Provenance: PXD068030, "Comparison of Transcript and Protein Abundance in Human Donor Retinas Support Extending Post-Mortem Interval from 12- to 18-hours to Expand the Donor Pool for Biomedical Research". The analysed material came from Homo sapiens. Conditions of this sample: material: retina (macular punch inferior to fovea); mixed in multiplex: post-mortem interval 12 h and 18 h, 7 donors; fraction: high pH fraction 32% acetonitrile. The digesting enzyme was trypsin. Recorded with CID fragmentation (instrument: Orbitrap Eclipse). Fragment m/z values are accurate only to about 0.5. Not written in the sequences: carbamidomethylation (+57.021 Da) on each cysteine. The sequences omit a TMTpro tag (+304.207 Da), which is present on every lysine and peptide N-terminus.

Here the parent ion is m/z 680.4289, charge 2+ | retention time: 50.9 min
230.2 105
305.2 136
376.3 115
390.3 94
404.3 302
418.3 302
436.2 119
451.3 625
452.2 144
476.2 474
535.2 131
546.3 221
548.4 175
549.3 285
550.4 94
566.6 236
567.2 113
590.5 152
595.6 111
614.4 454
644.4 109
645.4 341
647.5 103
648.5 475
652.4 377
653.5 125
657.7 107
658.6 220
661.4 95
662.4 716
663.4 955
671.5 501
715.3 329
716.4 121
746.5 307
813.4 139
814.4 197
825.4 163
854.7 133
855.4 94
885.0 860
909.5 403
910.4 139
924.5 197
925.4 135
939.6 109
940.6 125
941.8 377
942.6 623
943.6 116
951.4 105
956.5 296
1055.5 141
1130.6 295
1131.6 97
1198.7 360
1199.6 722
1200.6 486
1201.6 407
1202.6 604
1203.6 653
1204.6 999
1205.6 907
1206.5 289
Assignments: 451.3 = y1 | 548.4 = y2 | 645.4 = y3 | 716.4 = y4 | 813.4 = y5 | 942.6 = y6 | 418.3 = b1 | 644.4 = b3 | 715.3 = b4 | 909.5 = b6 | 924.5 = y6-H2O | 390.3 = a1 | 671.5 = prec-H2O++ | 452.2 = y1 iso1 | 910.4 = b6 iso1 | 925.4 = y6-H2O iso1 | 943.6 = y6 iso1
Likeliest peptide: LEPAPPK
P(correct): 0.98
Also possible: none
Modified residues: only the fixed ones; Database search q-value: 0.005; Protein: Receptor-type tyrosine-protein phosphatase O (PTPRO, Q16827); Location: 721-727; Precursor neutral mass: 1358.843 Da